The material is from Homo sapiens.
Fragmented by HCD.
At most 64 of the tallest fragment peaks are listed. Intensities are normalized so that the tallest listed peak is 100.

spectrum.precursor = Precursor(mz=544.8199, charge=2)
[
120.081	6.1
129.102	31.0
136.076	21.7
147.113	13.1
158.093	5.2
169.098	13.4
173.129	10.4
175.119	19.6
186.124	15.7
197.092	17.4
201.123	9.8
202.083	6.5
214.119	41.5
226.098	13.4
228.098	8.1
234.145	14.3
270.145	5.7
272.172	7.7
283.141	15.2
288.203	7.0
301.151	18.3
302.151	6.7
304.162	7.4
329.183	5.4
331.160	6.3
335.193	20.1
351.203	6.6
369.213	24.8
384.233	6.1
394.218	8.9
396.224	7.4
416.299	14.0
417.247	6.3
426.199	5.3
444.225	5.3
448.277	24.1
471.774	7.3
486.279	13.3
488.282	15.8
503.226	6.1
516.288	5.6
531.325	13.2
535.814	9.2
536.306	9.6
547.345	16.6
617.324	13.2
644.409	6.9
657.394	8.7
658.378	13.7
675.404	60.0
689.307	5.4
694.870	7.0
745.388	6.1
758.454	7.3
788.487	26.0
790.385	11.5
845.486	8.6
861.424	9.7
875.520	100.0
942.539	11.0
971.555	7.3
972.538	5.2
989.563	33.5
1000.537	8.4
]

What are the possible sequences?
VNSIQVLTSK (99%)

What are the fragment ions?
y1-18 = 129.102, y1 = 147.113, int SI-28 = 173.129, a2 = 186.124, b2-17 = 197.092, int SI = 201.123, int NS = 202.083, b2 = 214.119, y2 = 234.145, b3-18 = 283.141, b3 = 301.151, int SIQ = 329.183, y3 = 335.193, b4-18 = 396.224, y4 = 448.277, y9-18^2 = 486.279, p-18^2 = 535.814, p-17^2 = 536.306, y5 = 547.345, y6-18 = 657.394, y6-17 = 658.378, y6 = 675.404, y7 = 788.487, y8 = 875.520, y9-18 = 971.555, y9-17 = 972.538, y9 = 989.563

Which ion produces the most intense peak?
The signal at m/z 875.520 is annotated y8: the last 8 residues (SIQVLTSK), charge 1+.

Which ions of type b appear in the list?
b2 and b3.